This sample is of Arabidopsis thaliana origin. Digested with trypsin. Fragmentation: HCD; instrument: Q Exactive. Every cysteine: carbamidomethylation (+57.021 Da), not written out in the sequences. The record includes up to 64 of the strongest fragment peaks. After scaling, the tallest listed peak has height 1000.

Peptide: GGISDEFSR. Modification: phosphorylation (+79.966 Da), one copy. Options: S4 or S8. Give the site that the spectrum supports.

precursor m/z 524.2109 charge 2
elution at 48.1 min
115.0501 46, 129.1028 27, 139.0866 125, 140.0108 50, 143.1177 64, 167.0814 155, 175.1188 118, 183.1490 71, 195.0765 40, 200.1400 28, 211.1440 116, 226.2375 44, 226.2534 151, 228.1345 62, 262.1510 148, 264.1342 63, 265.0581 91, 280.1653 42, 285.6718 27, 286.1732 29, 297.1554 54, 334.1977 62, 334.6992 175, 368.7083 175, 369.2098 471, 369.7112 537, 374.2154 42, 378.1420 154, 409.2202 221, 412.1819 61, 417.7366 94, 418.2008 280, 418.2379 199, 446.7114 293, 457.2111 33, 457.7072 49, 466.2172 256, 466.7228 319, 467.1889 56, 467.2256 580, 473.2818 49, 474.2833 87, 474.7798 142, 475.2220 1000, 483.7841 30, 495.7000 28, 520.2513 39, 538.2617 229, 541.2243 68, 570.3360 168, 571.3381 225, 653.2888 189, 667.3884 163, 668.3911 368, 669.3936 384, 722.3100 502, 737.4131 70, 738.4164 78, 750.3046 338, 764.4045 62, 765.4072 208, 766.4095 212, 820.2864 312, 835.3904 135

There is a fit between y3 at 409.2202, y4 at 538.2617 and y5 at 653.2888 and S4, and none between y3 at 409.2202, y4 at 538.2617 and y5 at 653.2888 and S8. So it is S4: GGIS(ph)DEFSR.

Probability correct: 99%
Marked peaks:
115.0501,b2
175.1188,y1
200.1400,a3
228.1345,b3
262.1510,y2
297.1554,b4-H3PO4
409.2202,y3
412.1819,b5-H3PO4
418.2008,y7-H3PO4++
446.7114,y8-H3PO4++
467.1889,y7++
475.2220,precursor-H3PO4++
495.7000,y8++
520.2513,y4-H2O
538.2617,y4
541.2243,b6-H3PO4
653.2888,y5
722.3100,y6-H3PO4
820.2864,y6
835.3904,y7-H3PO4